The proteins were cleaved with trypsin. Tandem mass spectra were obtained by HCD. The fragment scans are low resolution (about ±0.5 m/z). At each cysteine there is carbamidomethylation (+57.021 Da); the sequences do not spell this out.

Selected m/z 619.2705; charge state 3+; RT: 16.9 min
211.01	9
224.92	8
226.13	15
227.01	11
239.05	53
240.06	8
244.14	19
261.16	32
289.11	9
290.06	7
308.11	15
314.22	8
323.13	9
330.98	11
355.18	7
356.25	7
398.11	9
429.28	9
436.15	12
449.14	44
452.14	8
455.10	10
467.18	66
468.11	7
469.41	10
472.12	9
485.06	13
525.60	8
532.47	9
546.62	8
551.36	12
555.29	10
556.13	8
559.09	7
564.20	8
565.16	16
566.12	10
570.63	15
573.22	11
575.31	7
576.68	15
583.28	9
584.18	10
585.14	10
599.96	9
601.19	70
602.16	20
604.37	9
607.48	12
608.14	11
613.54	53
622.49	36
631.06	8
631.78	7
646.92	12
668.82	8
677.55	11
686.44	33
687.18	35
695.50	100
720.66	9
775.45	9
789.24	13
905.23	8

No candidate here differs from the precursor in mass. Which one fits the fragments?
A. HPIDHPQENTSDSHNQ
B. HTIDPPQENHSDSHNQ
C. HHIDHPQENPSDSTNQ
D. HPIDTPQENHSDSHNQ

B: HTIDPPQENHSDSHNQ.

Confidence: 0.99
Interpreted peaks: {"y2": 261.16, "y3": 398.11, "y4": 485.06, "y6": 687.18, "y11^2+": 646.92, "y12^2+": 695.50, "b2": 239.05, "b4": 467.18, "b5": 564.20, "b7": 789.24, "b10^2+": 585.14, "b12^2+": 686.44, "b4-18": 449.14, "a2": 211.01, "p-18^3+": 613.54}